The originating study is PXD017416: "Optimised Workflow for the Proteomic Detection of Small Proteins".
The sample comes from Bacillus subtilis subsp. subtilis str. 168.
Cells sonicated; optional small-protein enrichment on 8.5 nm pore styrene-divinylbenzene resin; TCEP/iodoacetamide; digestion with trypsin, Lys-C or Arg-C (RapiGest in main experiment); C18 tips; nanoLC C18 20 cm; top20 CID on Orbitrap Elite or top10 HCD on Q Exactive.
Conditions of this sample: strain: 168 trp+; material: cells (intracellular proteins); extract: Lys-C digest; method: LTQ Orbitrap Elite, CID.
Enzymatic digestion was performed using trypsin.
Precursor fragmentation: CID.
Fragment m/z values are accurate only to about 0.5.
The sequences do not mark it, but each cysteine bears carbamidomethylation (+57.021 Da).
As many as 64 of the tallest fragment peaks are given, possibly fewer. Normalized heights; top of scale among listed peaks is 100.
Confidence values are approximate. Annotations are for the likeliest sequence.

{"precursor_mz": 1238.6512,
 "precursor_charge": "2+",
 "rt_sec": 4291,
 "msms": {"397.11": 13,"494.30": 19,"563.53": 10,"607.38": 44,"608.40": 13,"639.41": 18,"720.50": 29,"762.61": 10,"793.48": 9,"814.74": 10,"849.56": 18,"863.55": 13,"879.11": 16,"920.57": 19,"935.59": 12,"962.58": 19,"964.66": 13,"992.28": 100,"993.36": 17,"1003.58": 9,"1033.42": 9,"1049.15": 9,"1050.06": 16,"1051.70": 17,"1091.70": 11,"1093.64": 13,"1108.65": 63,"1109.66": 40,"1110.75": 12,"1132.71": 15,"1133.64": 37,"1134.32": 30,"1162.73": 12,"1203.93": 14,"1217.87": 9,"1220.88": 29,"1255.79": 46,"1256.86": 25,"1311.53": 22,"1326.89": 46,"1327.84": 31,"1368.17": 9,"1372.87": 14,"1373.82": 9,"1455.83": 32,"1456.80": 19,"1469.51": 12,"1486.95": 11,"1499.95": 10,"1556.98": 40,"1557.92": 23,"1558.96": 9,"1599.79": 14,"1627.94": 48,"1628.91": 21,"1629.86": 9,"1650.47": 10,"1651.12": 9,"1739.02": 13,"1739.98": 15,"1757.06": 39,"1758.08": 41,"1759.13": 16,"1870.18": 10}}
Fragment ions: b5 = 494.30, y4 = 563.53, b6 = 607.38, b6 iso1 = 608.40, b7 = 720.50, y6 = 762.61, y15++ = 814.74, b8 = 849.56, y7 = 863.55, y16++ = 879.11, b9 = 920.57, y17++ = 935.59, y8 = 964.66, y18++ = 992.28, b10-H2O = 1003.58, y9 = 1051.70, y10-NH3 = 1091.70, y10 = 1108.65, y10 iso1 = 1109.66, b11-H2O = 1132.71, y21++ or b11-NH3 = 1133.64, y11 = 1255.79, y11 iso1 = 1256.86, y12 = 1326.89, y12 iso1 = 1327.84, y13 = 1455.83, y13 iso1 = 1456.80, y14 = 1556.98, y14 iso1 = 1557.92, y15 = 1627.94, y15 iso1 = 1628.91, y16-H2O = 1739.02, y16 = 1757.06, y16 iso1 = 1758.08, y17 = 1870.18
Proposed sequence: (pyro)-QVPADLIEATEAFGSTTAQRLFK
How sure: 0.90
Other candidates: none
Modifications: cyclisation to pyroglutamate on the N-terminus; Theoretical neutral mass: 2475.2646 Da; Mass error: +9.4 ppm; Intensity explained: 71%; Backbone bonds with an ion: 14 of 22; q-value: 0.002; Organism: Bacillus subtilis; Stretches of unproven order: Q1-D5, A18-Q19, R20-K23